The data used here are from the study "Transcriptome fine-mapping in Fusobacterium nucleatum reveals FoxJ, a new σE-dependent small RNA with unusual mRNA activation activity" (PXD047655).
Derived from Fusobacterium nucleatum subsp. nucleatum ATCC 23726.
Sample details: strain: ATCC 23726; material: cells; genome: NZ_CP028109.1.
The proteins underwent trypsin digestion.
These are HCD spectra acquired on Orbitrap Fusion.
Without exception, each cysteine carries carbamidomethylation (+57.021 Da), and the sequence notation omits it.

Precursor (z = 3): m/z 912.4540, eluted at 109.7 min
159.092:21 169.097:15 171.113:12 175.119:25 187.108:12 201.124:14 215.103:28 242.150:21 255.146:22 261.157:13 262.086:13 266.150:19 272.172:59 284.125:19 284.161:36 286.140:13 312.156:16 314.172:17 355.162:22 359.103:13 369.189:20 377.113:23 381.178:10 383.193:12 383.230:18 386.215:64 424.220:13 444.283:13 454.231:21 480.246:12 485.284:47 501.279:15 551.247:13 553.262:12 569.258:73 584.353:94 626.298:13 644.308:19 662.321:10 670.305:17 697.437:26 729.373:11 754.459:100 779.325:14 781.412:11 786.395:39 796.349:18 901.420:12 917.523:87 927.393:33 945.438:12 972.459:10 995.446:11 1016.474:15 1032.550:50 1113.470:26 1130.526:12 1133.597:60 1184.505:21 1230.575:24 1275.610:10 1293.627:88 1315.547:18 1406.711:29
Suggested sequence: VTTVCTPGEAVDVICTDYGIVVNPR, 99%
Modified residues: only the fixed ones | Explained intensity: 68% | Backbone bonds with an ion: 17 of 24 | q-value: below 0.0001 | Source protein: Citrate lyase alpha chain (citF, D5RB15) | Order not shown by the fragments: V1-T2, T3-T6, P7-E9, V11-D12
Explained peaks: 754.459: y7, 584.353: y5, 1293.627: y11, 917.523: y8, 569.258: PGEAVD internal, 386.215: y3, 1133.597: y10, 272.172: y2, 1032.550: y9, 485.284: y4, 284.161: b3-H2O, 1406.711: y12, 697.437: y6, 175.119: y1, 1230.575: b12, 377.113: CTD internal, 255.146: y2-NH3, 355.162: PGEA internal, 454.231: PGEAV internal, 369.189: y3-NH3, 644.308: b6-H2O, 284.125: PGE internal, 383.230: b4-H2O, 1016.474: b10, 201.124: b2, 262.086: CT internal, 286.140: AVD internal, 359.103: CTD-H2O internal, 945.438: b9, 171.113: AV internal, 662.321: b6, 1275.610: y11-H2O
Probably mixed in: VDVPAPDVNTNGQIMAWMQDEYNK [z=3] - 215.103: b2, 261.157: y2, 314.172: b3, 424.220: y3, 553.262: y4, 796.349: y6, 927.393: y7, 1113.470: y8, 1184.505: y9, 1315.547: y10